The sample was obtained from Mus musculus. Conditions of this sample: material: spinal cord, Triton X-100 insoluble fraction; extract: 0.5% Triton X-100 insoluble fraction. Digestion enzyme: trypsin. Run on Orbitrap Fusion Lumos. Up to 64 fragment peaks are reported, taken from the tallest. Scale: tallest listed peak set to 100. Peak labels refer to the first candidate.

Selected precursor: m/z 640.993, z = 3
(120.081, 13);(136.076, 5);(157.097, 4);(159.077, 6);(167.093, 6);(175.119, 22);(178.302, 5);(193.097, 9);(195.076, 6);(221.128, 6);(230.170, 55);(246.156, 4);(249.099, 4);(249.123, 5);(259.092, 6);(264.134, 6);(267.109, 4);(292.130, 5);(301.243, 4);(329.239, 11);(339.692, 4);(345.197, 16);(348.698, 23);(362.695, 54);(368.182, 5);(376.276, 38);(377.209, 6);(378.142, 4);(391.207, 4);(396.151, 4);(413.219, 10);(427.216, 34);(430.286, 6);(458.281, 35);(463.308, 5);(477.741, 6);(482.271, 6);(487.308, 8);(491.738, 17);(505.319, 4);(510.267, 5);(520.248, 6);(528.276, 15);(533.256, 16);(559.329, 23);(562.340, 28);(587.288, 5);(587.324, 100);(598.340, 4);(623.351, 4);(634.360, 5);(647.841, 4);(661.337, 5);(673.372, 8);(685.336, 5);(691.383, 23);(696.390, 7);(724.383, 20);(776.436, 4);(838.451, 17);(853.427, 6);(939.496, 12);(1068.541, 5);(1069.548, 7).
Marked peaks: y1 +K(tmt) at 376.276, y2 +E at 505.319, y3 +E(cam) at 691.383, y4 +F at 838.451, y5 +T at 939.496, y6 +E at 1068.541, b1 +(tmt)-V at 329.239, b2 +E at 458.281, b3 +E at 587.324, b4 +H at 724.383, b4^2 at 362.695, b5 +E at 853.427, b5^2 at 427.216, b6^2 +E at 491.738, y2-H2O at 487.308, y3-H2O at 673.372, b7-H2O^2 at 533.256, a1 at 301.243, a2 at 430.286, a3 at 559.329, a4 at 696.390, internal TF-CO at 221.128, internal EH-H2O at 249.099, internal TF at 249.123, internal EE at 259.092, internal EH at 267.109, internal EEH-H2O at 378.142, internal EEH at 396.151, Imm-F at 120.081, whole tag at 230.170, y6 M+1 at 1069.548
Match: (tmt)-VEEHEETFE(cam)EK(tmt)
Reliability: 0.45
Other contenders: (tmt)-VEEHEETFEE(cam)K(tmt), probability 0.30; something else, probability 0.25
Precursor neutral mass: 1919.957 Da